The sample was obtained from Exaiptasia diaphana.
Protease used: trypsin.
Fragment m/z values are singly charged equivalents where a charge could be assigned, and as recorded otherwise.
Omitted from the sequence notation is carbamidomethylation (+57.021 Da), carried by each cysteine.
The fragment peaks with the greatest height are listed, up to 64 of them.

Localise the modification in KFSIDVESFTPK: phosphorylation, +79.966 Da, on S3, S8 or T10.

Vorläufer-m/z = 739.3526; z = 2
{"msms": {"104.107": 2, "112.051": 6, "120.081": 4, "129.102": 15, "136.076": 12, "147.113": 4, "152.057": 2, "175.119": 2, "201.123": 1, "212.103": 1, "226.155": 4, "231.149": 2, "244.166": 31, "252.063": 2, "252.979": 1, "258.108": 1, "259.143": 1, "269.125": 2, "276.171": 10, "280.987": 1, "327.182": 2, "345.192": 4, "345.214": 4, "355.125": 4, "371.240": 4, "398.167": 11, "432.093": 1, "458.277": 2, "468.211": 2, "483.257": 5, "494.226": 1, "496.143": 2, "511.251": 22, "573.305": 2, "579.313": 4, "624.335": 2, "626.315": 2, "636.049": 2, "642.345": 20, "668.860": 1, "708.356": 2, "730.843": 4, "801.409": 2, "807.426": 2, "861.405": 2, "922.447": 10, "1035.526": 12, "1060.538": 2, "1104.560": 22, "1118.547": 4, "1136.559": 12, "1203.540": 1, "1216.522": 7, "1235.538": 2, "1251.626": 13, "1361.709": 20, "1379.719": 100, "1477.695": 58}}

Site = S3; peptide = KFS[+79.9663]IDVESFTPK. Agreement with y5 at 579.313, y6 at 708.356 and y8 at 922.447 is found for S3 but not for S8. y3 at 345.214, y5 at 579.313 and y8 at 922.447 will fit S3 but will not fit T10.

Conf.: very high, 99%
Matched peaks:
147.113	y1
244.166	y2
345.214	y3
579.313	y5
708.356	y6
807.426	y7
922.447	y8
1035.526	y9
276.171	b2
129.102	y1-H2O
226.155	y2-H2O
1104.560	y10-H3PO4
1251.626	y11-H3PO4
626.315	y11-H3PO4^2
259.143	b2-NH3
345.192	b3-H3PO4
458.277	b4-H3PO4
573.305	b5-H3PO4
801.409	b7-H3PO4
1136.559	b10-H3PO4
1216.522	b10-H2O
730.843	prec-NH3^2
1477.695	prec
120.081	immonium F